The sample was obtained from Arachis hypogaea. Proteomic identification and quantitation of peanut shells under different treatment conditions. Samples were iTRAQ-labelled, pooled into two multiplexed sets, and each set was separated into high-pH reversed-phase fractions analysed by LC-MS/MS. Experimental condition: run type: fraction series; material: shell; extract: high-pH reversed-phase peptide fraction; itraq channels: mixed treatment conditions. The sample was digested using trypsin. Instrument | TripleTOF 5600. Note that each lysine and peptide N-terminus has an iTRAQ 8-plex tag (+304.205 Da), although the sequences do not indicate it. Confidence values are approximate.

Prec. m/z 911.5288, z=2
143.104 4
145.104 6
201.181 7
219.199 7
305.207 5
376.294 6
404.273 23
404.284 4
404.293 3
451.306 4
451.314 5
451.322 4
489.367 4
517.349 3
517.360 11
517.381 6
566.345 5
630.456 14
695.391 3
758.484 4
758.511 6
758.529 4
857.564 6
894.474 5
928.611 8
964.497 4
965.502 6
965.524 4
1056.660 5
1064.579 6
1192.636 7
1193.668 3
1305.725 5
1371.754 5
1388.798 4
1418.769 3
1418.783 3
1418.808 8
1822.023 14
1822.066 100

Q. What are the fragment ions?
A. y1 +K at 451.322, y2 +D at 566.345, y3 +E at 695.391, y5 +QA at 894.474, y6 +A at 965.524, y7 +V at 1064.579, y8 +Q at 1192.636, y9 +I at 1305.725, y10 +L at 1418.808, b1 +V at 404.284, b2 +L at 517.360, b3 +I at 630.456, b4 +Q at 758.511, b5 +V at 857.564, b6 +A at 928.611, b7 +Q at 1056.660, b10 +AED at 1371.754, a2 at 489.367

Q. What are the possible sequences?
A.
1. VLIQVAQAEDK (0.99)

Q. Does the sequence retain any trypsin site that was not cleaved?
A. No.

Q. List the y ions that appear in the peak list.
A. y1, y2, y3, y5, y6, y7, y8, y9 and y10.